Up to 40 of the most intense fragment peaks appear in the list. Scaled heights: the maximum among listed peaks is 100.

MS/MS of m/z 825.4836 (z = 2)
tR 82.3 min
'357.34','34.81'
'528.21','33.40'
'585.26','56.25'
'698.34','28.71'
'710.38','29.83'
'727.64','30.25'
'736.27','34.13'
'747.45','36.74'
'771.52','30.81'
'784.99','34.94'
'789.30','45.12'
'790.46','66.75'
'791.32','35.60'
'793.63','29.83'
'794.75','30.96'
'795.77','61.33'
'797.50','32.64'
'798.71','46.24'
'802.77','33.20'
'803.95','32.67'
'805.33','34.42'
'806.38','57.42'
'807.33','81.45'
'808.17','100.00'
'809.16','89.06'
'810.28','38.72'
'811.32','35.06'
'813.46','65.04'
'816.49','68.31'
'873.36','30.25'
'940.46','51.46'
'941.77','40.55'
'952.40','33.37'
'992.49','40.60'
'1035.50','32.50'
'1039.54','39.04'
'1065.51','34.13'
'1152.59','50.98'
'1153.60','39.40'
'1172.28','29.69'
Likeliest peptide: GLNNVLVIELGGNPLK
Match confidence: 0.90
Chemical formula: C74H128N20O22 | Calculated monoisotopic mass: 1648.9512 Da | Error: +0.9 ppm | Cleavages seen: 6 of 15 | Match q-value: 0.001 | Taxon: Mus musculus | Observed mass: 1648.953 Da | Order taken from the database: G1-V5, I8-E9, G12-K16
What each peak is:
| m/z | ion |
|---|---|
| 528.21 | y5 |
| 585.26 | y6 |
| 698.34 | y7 |
| 710.38 | b7 |
| 816.49 | prec-H2O^2+ |
| 940.46 | y9 |
| 952.40 | b9 |
| 1039.54 | y10 |
| 1065.51 | b10 |
| 1152.59 | y11 |
| 1153.60 | y11 M+1 |

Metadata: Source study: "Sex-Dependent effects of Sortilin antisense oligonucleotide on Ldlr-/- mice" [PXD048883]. The sample under study is from Mus musculus. Conditions of this sample: material: aortic arch; genotype: Ldlr knockout; medium: high-fat diet; time: 15 weeks of treatment; treatment: control antisense oligonucleotide (ASO-CT). The sample was digested using trypsin. The measurements used Orbitrap Fusion Lumos as the mass spectrometer and CID for fragmentation. Expect fragment mass errors of up to 0.5 m/z.